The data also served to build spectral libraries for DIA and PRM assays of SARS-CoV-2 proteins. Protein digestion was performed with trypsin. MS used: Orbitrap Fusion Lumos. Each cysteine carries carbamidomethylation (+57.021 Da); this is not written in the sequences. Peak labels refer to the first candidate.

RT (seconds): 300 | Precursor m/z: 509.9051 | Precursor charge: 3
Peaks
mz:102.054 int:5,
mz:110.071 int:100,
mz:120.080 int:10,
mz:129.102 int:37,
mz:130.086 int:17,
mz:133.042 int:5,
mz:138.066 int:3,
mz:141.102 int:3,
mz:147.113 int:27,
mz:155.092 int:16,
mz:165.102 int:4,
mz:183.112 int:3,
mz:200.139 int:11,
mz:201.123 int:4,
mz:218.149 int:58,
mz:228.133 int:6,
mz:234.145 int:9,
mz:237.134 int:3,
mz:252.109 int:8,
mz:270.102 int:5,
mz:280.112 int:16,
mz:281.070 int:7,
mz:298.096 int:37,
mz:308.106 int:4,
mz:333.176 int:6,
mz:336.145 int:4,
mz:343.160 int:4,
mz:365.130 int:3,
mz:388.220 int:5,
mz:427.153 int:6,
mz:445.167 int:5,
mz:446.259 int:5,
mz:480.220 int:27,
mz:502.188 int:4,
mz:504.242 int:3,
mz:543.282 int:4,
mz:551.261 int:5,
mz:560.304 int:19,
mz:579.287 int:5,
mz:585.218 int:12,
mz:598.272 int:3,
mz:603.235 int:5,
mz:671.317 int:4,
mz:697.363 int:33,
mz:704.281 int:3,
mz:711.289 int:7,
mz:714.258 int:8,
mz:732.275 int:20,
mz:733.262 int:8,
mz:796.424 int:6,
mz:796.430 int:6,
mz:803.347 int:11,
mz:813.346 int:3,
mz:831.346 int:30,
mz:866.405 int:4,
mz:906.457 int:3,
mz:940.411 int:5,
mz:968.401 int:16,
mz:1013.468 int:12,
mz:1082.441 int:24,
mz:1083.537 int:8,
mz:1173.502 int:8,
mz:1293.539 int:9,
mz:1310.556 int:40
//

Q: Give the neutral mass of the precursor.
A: The m/z less the proton mass (1.00728), all multiplied by 3, is 1526.693 Da.

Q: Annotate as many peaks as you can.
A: 102.05 immonium E, 110.07 immonium H, 120.08 immonium F, 129.10 y1-H2O, 130.09 y1-NH3, 133.04 immonium C(cam), 147.11 y1, 200.14 y2-H2O, 201.12 y2-NH3, 218.15 y2, 228.13 int NL, 237.13 int VH, 252.11 int HN, 270.10 a2, 280.11 int CF-CO, 298.10 b2, 308.11 int CF, 333.18 y3, 343.16 int NLD, 365.13 int CFG, 427.15 b3-H2O, 445.17 b3, 446.26 y4, 480.22 int EVHN, 502.19 b4, 543.28 y5-NH3, 560.30 y5, 585.22 b5-H2O, 598.27 b10²⁺, 603.24 b5, 697.36 y6, 704.28 a6, 714.26 b6-H2O, 732.28 b6, 796.43 y7, 803.35 a7, 831.35 b7, 940.41 a8, 968.40 b8, 1082.44 b9, 1083.54 y10, 1293.54 b11-NH3, 1310.56 b11

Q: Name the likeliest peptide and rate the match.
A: HCFGTEVHNLDAK
Probability correct: 0.99

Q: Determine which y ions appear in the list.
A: y1, y2, y3, y4, y5, y6, y7 and y10.

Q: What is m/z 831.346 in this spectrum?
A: The ion b7 accounts for m/z 831.346: the first 7 residues (HCFGTEV), charge 1+.

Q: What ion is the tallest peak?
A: m/z 110.071: immonium H, the immonium ion of histidine.